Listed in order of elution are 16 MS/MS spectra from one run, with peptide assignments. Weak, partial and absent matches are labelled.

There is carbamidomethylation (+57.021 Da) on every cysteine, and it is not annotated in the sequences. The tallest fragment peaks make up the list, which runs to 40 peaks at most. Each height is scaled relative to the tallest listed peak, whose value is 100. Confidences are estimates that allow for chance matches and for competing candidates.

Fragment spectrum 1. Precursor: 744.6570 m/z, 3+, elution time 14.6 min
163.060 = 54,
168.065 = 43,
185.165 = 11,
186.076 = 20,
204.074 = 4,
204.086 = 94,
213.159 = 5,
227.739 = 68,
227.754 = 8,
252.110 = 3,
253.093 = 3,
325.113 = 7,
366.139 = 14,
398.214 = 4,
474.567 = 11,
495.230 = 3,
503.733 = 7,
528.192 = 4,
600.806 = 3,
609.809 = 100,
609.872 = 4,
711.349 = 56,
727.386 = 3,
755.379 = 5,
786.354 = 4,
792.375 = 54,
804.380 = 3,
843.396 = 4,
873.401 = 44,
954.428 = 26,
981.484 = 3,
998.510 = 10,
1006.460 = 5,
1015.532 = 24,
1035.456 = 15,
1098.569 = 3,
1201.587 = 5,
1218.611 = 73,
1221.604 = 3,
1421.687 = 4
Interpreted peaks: 398.21 = y3, 213.16 = b2, 755.38 = b6, 495.23 = y4-NH3, 786.35 = y6-NH3, 185.17 = a2, 727.39 = a6, 168.07 = HexNAc-2H2O, 186.08 = HexNAc-H2O, 204.09 = HexNAc, 366.14 = HexHexNAc, 474.57 = Y2 3+, 528.19 = Hex2HexNAc, 609.81 = Y1 2+, 711.35 = Y2 2+, 792.38 = Y3 2+, 873.40 = Y4 2+, 954.43 = Y5 2+, 1015.53 = Y0, 1218.61 = Y1, 1421.69 = Y2, 252.11 = internal-NH
Peptide call: VIYQNHN[Glycan:HexNAc2Hex5]K
Reliability: fairly high, 90%
Matched intensity: 74%

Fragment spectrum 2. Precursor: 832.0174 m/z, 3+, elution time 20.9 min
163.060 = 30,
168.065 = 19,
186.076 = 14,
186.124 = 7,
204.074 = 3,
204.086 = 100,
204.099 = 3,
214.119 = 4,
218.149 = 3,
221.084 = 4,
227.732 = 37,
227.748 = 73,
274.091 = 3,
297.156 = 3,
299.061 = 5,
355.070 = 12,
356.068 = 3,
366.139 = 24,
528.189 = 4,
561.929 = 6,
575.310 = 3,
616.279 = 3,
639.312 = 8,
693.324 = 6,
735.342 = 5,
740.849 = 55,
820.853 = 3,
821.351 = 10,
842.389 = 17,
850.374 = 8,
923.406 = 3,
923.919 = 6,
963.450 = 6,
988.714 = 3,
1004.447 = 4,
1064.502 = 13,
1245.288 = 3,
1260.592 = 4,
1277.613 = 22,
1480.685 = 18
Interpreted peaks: 218.15 = y2, 575.31 = y6, 735.34 = y7, 850.37 = y8, 963.45 = y9, 1064.50 = y10, 214.12 = b2, 297.16 = b3-H2O, 186.12 = a2, 168.07 = HexNAc-2H2O, 186.08 = HexNAc-H2O, 204.09 = HexNAc, 366.14 = HexHexNAc, 528.19 = Hex2HexNAc, 561.93 = Y2 3+, 639.31 = Y0 2+, 740.85 = Y1 2+, 842.39 = Y2 2+, 923.41 = Y3 2+, 1004.45 = Y4 2+, 1277.61 = Y0, 1480.69 = Y1
Peptide call: N[Glycan:HexNAc2Hex5]VTLDCAQGTAK
Reliability: fairly high, 90%
Matched intensity: 62%

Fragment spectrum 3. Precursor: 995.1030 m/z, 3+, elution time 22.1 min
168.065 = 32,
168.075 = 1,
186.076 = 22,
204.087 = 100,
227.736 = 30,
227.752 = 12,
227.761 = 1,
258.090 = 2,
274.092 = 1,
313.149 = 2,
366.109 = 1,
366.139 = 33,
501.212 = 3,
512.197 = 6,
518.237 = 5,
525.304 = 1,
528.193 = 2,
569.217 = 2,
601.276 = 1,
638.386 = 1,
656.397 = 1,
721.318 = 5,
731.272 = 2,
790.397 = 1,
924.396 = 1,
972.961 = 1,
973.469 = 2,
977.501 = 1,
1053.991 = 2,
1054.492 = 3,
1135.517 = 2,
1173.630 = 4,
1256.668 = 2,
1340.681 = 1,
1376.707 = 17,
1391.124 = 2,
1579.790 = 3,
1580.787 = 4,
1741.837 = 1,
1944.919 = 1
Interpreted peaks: none
Peptide call: unassigned

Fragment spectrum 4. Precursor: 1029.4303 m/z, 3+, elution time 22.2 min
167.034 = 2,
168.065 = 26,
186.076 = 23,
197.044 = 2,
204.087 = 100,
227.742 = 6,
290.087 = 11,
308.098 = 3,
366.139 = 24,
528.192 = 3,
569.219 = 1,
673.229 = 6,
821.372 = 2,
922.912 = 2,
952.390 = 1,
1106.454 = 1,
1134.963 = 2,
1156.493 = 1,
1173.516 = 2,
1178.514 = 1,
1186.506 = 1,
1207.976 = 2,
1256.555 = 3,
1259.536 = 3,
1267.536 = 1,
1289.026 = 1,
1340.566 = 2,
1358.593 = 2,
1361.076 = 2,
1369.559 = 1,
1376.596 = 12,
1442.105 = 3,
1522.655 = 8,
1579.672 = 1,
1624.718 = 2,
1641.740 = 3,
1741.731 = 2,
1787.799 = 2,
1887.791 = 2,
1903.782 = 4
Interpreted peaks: none
Peptide call: no reliable match

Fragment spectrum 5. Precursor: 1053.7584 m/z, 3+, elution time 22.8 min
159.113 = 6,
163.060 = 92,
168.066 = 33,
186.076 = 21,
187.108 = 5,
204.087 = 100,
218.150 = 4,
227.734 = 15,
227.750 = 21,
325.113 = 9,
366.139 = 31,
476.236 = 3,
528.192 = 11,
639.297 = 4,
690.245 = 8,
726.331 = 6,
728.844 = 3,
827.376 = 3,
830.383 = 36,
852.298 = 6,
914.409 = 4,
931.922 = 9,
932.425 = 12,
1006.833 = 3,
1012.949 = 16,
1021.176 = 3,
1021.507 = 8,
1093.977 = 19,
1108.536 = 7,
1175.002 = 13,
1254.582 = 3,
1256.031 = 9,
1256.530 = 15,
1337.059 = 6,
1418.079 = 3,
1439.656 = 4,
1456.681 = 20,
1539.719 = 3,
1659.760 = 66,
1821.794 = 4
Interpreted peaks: 218.15 = y2, 476.24 = y4, 639.30 = y5, 726.33 = y6, 827.38 = y7, 914.41 = y8, 187.11 = b2, 159.11 = a2, 168.07 = HexNAc-2H2O, 186.08 = HexNAc-H2O, 204.09 = HexNAc, 366.14 = HexHexNAc, 528.19 = Hex2HexNAc, 728.84 = Y0 2+, 830.38 = Y1 2+, 931.92 = Y2 2+, 1012.95 = Y3 2+, 1093.98 = Y4 2+, 1175.00 = Y5 2+, 1456.68 = Y0, 1659.76 = Y1, 932.43 = Y2 2+ 13C
Peptide call: SVLEN[Glycan:HexNAc2Hex8]STSYEEAK
Reliability: fairly high, 90%
Matched intensity: 66%

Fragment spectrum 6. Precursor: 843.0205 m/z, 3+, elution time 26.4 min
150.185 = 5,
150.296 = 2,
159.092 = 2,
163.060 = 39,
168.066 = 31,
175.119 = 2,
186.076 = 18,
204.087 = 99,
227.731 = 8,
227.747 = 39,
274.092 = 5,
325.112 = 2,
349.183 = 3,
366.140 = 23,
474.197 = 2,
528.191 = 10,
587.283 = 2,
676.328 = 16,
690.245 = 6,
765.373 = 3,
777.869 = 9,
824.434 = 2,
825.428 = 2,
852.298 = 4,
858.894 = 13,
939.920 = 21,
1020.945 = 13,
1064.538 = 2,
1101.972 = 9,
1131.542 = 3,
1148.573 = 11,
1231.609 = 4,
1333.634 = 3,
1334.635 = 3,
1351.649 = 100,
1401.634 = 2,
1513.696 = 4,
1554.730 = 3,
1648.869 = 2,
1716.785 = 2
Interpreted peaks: 175.12 = y1, 349.18 = y3, 474.20 = b4, 587.28 = b5, 168.07 = HexNAc-2H2O, 186.08 = HexNAc-H2O, 204.09 = HexNAc, 366.14 = HexHexNAc, 528.19 = Hex2HexNAc, 676.33 = Y1 2+, 777.87 = Y2 2+, 858.89 = Y3 2+, 939.92 = Y4 2+, 1020.95 = Y5 2+, 1148.57 = Y0, 1351.65 = Y1, 1554.73 = Y2, 1716.79 = Y3, 159.09 = immonium W
Peptide call: GTEWLVN[Glycan:HexNAc2Hex6]SSR
Reliability: fairly high, 90%
Matched intensity: 72%

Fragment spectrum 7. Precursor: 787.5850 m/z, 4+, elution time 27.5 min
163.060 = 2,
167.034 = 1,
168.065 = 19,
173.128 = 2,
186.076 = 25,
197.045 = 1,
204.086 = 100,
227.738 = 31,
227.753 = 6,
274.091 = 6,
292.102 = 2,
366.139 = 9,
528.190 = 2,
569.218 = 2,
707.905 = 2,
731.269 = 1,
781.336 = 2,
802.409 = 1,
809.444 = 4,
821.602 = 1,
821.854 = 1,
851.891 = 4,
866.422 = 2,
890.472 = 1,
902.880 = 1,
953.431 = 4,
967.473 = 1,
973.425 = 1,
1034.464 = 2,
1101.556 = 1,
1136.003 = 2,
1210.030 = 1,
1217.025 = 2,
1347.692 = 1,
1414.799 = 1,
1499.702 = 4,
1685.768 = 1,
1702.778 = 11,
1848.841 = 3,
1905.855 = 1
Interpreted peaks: none
Peptide call: not identified

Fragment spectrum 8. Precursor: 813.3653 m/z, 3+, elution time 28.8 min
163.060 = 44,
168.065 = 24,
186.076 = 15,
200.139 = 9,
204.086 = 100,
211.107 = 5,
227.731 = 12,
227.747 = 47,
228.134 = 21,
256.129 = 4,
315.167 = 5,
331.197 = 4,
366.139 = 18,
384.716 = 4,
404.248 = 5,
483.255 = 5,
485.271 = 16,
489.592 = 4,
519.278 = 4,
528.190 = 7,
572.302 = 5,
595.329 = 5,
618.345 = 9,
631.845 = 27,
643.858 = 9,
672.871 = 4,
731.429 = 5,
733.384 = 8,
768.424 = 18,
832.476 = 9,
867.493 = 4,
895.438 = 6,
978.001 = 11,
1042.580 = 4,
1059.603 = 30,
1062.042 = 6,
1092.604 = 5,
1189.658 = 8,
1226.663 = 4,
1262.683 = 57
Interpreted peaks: 404.25 = y4, 519.28 = y5, 618.35 = y6, 731.43 = y7, 832.48 = y8, 228.13 = b2, 211.11 = b2-NH3, 200.14 = a2, 168.07 = HexNAc-2H2O, 186.08 = HexNAc-H2O, 204.09 = HexNAc, 366.14 = HexHexNAc, 528.19 = Hex2HexNAc, 631.85 = Y1 2+, 733.38 = Y2 2+, 895.44 = Y4 2+, 1059.60 = Y0, 1262.68 = Y1
Peptide call: N[Glycan:HexNAc2Hex6]LTIVDSGLK
Reliability: fairly high, 90%
Matched intensity: 61%

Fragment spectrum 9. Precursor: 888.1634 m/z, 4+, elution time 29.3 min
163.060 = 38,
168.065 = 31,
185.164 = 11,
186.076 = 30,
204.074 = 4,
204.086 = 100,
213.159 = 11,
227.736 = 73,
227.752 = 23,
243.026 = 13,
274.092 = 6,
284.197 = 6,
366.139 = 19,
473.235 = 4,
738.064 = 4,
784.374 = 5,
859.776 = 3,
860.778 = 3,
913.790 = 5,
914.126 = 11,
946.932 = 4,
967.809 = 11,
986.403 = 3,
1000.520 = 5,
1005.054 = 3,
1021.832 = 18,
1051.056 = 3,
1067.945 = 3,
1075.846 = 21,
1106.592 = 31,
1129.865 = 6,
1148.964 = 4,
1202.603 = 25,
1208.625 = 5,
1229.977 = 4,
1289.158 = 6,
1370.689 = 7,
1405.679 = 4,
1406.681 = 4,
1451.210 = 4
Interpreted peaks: none
Peptide call: no confident match

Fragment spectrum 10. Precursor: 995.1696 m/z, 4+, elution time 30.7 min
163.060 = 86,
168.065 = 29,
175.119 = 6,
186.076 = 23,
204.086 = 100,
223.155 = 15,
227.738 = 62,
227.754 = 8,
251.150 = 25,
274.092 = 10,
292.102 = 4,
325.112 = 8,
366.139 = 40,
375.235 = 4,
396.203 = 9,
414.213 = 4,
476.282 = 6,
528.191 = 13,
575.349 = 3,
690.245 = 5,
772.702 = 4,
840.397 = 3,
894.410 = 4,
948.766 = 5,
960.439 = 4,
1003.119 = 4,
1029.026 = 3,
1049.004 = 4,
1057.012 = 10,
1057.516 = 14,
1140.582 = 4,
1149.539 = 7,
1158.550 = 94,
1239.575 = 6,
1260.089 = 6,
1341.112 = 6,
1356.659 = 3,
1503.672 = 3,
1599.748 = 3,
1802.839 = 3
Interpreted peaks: 175.12 = y1, 375.24 = y3, 476.28 = y4, 575.35 = y5, 251.15 = b2, 414.21 = b3, 960.44 = b9, 396.20 = b3-H2O, 223.16 = a2, 168.07 = HexNAc-2H2O, 186.08 = HexNAc-H2O, 204.09 = HexNAc, 366.14 = HexHexNAc, 528.19 = Hex2HexNAc, 772.70 = Y1 3+, 840.40 = Y2 3+, 894.41 = Y3 3+, 1057.01 = Y0 2+, 1158.55 = Y1 2+, 1260.09 = Y2 2+, 1341.11 = Y3 2+, 1057.52 = Y0 2+ 13C
Peptide call: HLYTTTGGETDFTNVTSLR, glycosylated (about 1865 Da of glycan, composition uncertain)
Reliability: fairly high, 90%

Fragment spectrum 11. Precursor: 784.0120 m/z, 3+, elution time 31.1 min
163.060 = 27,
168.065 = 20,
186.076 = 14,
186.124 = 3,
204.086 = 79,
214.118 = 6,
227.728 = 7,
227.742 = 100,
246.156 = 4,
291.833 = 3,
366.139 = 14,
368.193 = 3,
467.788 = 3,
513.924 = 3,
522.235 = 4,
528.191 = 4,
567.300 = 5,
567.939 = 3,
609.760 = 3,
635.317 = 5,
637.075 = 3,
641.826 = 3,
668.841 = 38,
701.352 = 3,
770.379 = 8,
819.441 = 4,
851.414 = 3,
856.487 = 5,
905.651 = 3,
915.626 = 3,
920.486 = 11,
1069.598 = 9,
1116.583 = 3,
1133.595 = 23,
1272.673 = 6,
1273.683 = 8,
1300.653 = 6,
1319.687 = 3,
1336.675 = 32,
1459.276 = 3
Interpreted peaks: 246.16 = y2, 522.24 = y4, 635.32 = y5, 819.44 = y7, 920.49 = y8, 214.12 = b2, 856.49 = y8-CH4SO, 368.19 = b4-H2O, 186.12 = a2, 168.07 = HexNAc-2H2O, 186.08 = HexNAc-H2O, 204.09 = HexNAc, 366.14 = HexHexNAc, 513.92 = Y2 3+, 528.19 = Hex2HexNAc, 567.30 = Y0 2+, 567.94 = Y3 3+, 668.84 = Y1 2+, 770.38 = Y2 2+, 851.41 = Y3 2+, 1133.60 = Y0, 1336.68 = Y1
Peptide call: N[Glycan:HexNAc2Hex5]VTALLM[Oxidation]EAR
Reliability: fairly high, 90%
Matched intensity: 60%

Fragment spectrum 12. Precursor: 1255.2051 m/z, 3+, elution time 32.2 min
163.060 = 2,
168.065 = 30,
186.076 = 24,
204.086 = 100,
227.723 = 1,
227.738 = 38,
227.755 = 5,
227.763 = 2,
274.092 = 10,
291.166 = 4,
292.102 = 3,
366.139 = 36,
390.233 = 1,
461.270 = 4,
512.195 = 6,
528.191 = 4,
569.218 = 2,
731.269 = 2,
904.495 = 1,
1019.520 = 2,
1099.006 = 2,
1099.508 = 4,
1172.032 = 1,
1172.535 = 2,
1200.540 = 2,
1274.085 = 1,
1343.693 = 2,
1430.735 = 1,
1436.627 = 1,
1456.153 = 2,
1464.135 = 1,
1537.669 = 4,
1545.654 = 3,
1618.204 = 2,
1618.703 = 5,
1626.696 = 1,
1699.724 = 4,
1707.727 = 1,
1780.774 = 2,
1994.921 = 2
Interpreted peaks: 291.17 = y3, 390.23 = y4, 461.27 = y5, 904.50 = y9, 1019.52 = y10, 1343.69 = y13, 1430.74 = y14, 731.27 = b7-NH3, 168.07 = HexNAc-2H2O, 186.08 = HexNAc-H2O, 204.09 = HexNAc, 366.14 = HexHexNAc, 512.20 = HexHexNAcFuc, 528.19 = Hex2HexNAc, 1099.01 = Y1 2+, 1172.03 = Y1+Fuc 2+, 1200.54 = Y2 2+, 1099.51 = Y1 2+ 13C, 1172.54 = Y1+Fuc 2+ 13C
Peptide call: TNSTCSPNLDACLVAVSGK, glycosylated (about 1769 Da of glycan, composition uncertain), taking the precursor as the M+1 isotope peak
Reliability: fairly high, 90%

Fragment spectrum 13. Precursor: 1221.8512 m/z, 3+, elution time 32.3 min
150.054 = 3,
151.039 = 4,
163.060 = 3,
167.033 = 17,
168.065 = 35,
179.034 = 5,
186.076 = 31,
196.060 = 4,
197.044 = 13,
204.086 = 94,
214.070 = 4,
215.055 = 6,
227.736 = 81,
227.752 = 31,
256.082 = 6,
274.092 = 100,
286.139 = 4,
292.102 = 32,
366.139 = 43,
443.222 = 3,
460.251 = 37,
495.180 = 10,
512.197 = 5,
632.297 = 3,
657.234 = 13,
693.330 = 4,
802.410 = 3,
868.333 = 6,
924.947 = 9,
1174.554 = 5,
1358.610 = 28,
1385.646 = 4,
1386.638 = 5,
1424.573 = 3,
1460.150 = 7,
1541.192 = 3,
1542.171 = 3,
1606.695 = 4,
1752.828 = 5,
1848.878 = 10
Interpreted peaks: none
Peptide call: no confident match

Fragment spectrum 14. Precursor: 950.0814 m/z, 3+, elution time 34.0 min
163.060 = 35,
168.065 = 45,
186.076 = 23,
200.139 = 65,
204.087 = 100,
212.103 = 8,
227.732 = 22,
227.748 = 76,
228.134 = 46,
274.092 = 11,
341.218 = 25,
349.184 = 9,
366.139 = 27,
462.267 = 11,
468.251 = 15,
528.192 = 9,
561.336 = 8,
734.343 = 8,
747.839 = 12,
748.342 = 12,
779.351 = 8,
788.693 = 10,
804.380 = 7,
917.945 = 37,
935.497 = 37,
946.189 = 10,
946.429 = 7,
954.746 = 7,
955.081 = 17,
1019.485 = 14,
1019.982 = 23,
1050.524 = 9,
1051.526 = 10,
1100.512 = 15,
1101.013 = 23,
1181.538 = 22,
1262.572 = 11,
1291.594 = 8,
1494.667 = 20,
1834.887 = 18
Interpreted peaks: 779.35 = y6, 1291.59 = y11, 228.13 = b2, 341.22 = b3, 1100.51 = b10, 734.34 = b13-H2O 2+, 200.14 = a2, 168.07 = HexNAc-2H2O, 186.08 = HexNAc-H2O, 204.09 = HexNAc, 366.14 = HexHexNAc, 528.19 = Hex2HexNAc, 917.95 = Y1 2+, 1019.49 = Y2 2+, 1181.54 = Y4 2+, 1262.57 = Y5 2+, 1834.89 = Y1, 1019.98 = Y2 2+ 13C
Peptide call: NILPGMNISCTFHK plus an N-glycan near 1216 Da; its composition is open
Reliability: fairly high, 90%

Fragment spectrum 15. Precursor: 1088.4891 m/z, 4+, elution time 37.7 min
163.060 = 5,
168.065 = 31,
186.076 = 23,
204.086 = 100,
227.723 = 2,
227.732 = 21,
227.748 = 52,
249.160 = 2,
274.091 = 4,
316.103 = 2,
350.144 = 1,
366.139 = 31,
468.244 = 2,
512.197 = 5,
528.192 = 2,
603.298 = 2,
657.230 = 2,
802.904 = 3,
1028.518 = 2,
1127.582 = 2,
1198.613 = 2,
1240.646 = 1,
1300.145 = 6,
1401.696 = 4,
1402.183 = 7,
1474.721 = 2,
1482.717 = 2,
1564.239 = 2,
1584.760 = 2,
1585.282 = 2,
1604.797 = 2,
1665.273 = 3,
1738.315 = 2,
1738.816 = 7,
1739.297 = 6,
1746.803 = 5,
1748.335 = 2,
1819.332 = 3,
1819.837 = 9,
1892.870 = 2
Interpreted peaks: 468.24 = y4, 1604.80 = y15, 802.90 = y15 2+, 1028.52 = b8, 1127.58 = b9, 1198.61 = b10, 249.16 = a2, 168.07 = HexNAc-2H2O, 186.08 = HexNAc-H2O, 204.09 = HexNAc, 274.09 = NeuAc-H2O, 366.14 = HexHexNAc, 528.19 = Hex2HexNAc, 657.23 = HexHexNAcNeuAc, 1300.15 = Y1 2+, 1401.70 = Y2 2+, 1482.72 = Y3 2+
Peptide call: YIITWDHVVALSNESTVTGYK, glycosylated (about 1955 Da of glycan, composition uncertain)
Reliability: fairly high, 90%

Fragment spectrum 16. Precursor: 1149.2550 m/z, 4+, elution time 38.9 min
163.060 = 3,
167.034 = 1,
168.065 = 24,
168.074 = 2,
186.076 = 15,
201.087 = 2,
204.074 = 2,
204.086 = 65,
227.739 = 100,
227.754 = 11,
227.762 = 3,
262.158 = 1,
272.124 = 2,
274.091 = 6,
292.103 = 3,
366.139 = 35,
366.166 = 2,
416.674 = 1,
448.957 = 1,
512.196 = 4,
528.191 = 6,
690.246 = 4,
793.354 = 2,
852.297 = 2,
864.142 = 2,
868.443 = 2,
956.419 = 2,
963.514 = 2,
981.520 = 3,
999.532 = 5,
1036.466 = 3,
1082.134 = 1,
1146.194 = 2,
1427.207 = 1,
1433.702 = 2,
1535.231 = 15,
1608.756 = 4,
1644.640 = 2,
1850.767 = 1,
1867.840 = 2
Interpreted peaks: none
Peptide call: unknown

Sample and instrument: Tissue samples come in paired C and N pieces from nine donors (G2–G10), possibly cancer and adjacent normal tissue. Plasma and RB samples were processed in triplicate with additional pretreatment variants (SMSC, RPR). For digestion, trypsin was used. Fragment ions were generated by HCD.